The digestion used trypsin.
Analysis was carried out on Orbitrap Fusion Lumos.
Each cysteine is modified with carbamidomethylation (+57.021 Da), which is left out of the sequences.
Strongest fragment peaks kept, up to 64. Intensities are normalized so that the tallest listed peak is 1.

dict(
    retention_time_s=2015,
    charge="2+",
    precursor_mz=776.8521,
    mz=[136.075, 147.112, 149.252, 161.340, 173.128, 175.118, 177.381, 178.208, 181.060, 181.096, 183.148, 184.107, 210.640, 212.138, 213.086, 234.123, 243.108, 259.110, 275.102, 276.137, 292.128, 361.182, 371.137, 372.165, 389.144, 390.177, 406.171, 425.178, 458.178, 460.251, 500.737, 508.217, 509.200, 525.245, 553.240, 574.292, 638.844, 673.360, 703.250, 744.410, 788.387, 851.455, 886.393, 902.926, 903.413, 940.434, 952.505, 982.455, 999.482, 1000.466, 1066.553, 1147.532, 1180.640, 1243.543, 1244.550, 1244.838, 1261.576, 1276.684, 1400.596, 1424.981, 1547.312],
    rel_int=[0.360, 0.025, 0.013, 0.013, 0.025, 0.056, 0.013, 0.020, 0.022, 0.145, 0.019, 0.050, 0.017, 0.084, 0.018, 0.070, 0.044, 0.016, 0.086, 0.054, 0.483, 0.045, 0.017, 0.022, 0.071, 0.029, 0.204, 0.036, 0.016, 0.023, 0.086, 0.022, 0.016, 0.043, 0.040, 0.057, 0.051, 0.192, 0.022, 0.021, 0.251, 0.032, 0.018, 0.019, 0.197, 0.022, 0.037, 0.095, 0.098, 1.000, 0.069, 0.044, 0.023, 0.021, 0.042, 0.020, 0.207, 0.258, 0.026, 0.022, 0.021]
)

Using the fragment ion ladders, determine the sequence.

Since the precursor at m/z 776.8521 has charge 2+, its neutral mass is 1551.690 Da.

Reading from the C-terminal end, the y series starts at water plus a proton (19.018):
y1 175.118: +156.100 = R
y ion 361.182: +186.064 = possibly W, or A + D, or E + G
y ion 460.251: +99.069 = V
y ion 574.292: +114.041 = N
y ion 673.360: +99.068 = V
y ion 788.387: +115.027 = D
y ion 903.413: +115.026 = a gap consistent with D
y ion 1000.466: +97.053 = P
y ion 1147.532: +147.066 = F
y ion 1261.576: +114.044 = N
Beyond the last y ion, up to the whole peptide (MH+): 291.12 = possibly Q + Y

Stepping through the b ions from the N-terminus, beginning from a proton (1.007):
b2 292.128: +291.121 = possibly Q + Y
b3 406.171: +114.043 = N
b4 553.240: +147.069 = F

Result: (291.121 Da)NFP(115.026 Da)DVNV(186.064 Da)R, incomplete where a mass is shown.

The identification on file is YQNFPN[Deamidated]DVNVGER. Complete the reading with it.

The gap of 291.121 is YQ, calculated 291.122.
The gap of 115.026 is N[Deamidated], calculated 115.027.
The gap of 186.064 is GE, calculated 186.064.
The peptide's calculated mass is 1551.695 Da.

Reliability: 99%
Ion assignments:
* 136.08 = imm Y
* 175.12 = y1
* 213.09 = internal PN[Deamidated]
* 243.11 = internal QN
* 275.10 = b2-NH3
* 292.13 = b2
* 361.18 = y3
* 389.14 = b3-NH3
* 390.18 = internal QNF
* 406.17 = b3
* 460.25 = y4
* 500.74 = y9^2+
* 525.25 = a4
* 553.24 = b4
* 574.29 = y5
* 673.36 = y6
* 788.39 = y7
* 886.39 = y8-NH3
* 903.41 = y8
* 982.46 = y9-H2O
* 1000.47 = y9
* 1147.53 = y10
* 1244.55 = y11-NH3
* 1261.58 = y11